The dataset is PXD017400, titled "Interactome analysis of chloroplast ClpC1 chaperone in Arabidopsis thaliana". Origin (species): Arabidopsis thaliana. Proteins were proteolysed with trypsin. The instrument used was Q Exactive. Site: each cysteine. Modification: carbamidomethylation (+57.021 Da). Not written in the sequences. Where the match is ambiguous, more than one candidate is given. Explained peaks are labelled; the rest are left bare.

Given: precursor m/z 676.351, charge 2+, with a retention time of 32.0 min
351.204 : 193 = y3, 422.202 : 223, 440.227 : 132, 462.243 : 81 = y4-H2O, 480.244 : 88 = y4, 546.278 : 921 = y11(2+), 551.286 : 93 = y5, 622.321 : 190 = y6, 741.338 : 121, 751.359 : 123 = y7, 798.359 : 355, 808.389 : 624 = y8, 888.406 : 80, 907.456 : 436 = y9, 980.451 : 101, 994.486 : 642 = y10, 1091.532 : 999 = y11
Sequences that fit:
#1 IFPSVGEAAEFGK (confident, 99%)
Theoretical neutral mass: 1350.6820 Da; Bond coverage: 9 of 12; Residues the ladder does not order: I1-F2, F11-K13